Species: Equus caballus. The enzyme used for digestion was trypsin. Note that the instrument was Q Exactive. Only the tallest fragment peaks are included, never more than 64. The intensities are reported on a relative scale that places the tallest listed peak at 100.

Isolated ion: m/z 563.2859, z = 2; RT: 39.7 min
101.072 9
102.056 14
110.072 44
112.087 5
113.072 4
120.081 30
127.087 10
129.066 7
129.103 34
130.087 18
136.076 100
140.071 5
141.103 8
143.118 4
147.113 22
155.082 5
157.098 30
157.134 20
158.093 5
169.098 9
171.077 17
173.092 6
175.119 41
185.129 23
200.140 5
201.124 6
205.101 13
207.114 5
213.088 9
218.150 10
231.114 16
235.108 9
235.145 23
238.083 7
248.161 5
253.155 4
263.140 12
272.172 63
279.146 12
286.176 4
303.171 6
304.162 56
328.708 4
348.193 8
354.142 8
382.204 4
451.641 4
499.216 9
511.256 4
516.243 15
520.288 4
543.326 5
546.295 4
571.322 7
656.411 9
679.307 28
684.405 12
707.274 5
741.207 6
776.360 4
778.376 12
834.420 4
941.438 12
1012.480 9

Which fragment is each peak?
y1 +R (175.119), y2 +E (304.162), y4 +PD (516.243), y5 +Y (679.307), y6 +V (778.376), y7 +Y (941.438), y8 +A (1012.480), b2 +IA (185.129), b3 +Y (348.193), y1-NH3 (158.093), y4-NH3 (499.216), a2 (157.134), Imm-E (102.056), Imm-R-NH3 (112.087), Imm-Y (136.076)

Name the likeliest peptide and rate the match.
IAYVYPDER (confident, 99%)

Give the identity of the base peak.
It is Imm-Y at m/z 136.076: the immonium ion of tyrosine.

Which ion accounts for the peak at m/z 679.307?
m/z 679.307 is y5: the last 5 residues (YPDER), charge 1+.

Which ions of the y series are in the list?
y1, y2, y4, y5, y6, y7 and y8.